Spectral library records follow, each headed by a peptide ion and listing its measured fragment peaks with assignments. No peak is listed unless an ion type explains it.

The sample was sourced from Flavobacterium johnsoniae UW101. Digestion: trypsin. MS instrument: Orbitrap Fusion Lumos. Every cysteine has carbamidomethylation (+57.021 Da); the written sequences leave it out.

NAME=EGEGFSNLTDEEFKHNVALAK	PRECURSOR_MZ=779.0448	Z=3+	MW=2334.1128
169.0608 ... 208 "b2-H2O"
187.0714 ... 599 "b2"
202.0826 ... 287 "int. SN"
218.1500 ... 283 "y2"
298.1035 ... 262 "b3-H2O"
331.2336 ... 246 "y3"
355.1250 ... 633 "b4-H2O"
402.2712 ... 350 "y4"
751.3871 ... 427 "y13(2+)"
751.8879 ... 515 "y13(2+) isotope"
752.4425 ... 450 "y7"
807.9265 ... 232 "y14(2+)"
808.4308 ... 271 "y14(2+) isotope"
864.9515 ... 308 "y15(2+)"
908.4678 ... 1000 "y16(2+)"
1010.5131 ... 332 "y18(2+)"
1501.7485 ... 224 "y13"
Probability correct: 99%

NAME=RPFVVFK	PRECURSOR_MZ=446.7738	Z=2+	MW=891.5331
101.1070 ... 40 "immonium K"
112.0866 ... 28 "immonium R-NH3"
120.0804 ... 718 "immonium F"
129.1019 ... 548 "y1-H2O"
130.0859 ... 470 "y1-NH3"
147.1125 ... 611 "y1"
219.1494 ... 41 "int. FV-CO"
237.1351 ... 20 "b2-NH3"
245.1285 ... 49 "int. PF"
247.1444 ... 20 "int. FV"
254.1607 ... 41 "b2"
276.1709 ... 88 "y2-H2O"
277.1543 ... 29 "y2-NH3"
294.1812 ... 392 "y2"
344.1969 ... 59 "int. PFV"
383.2186 ... 19 "b3-H2O"
393.2494 ... 51 "y3"
401.2297 ... 163 "b3"
443.2651 ... 26 "int. PFVV"
472.3029 ... 243 "a4"
483.2714 ... 29 "b4-NH3"
500.2982 ... 815 "b4"
571.3716 ... 937 "a5"
581.3567 ... 31 "b5-H2O"
582.3424 ... 58 "b5-NH3"
599.3666 ... 1000 "b5"
718.4398 ... 689 "a6"
736.4372 ... 59 "y6"
746.4348 ... 406 "b6"
Probability correct: 99%

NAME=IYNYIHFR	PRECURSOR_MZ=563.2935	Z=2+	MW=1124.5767
110.0706 ... 99 "immonium H"
120.0801 ... 71 "immonium F"
136.0751 ... 623 "immonium Y"
158.0919 ... 21 "y1-NH3"
175.1184 ... 216 "y1"
249.1591 ... 516 "a2"
250.1181 ... 98 "int. YN-CO"
277.1540 ... 150 "b2"
278.1128 ... 164 "int. YN"
285.1350 ... 26 "int. HF"
322.1866 ... 159 "y2"
391.1966 ... 161 "b3"
416.7061 ... 19 "y6-NH3(2+)"
425.2208 ... 49 "y6(2+)"
441.1762 ... 62 "int. YNY"
442.2182 ... 57 "y3-NH3"
459.2449 ... 307 "y3"
506.7517 ... 76 "y7(2+)"
526.2656 ... 26 "a4"
528.2542 ... 40 "int. NYIH"
554.2574 ... 36 "b4"
572.3287 ... 307 "y4"
718.3654 ... 23 "y5-NH3"
735.3914 ... 355 "y5"
832.4078 ... 97 "y6-NH3"
849.4331 ... 1000 "y6"
995.4665 ... 59 "y7-NH3"
1012.4957 ... 373 "y7"
Probability correct: 99%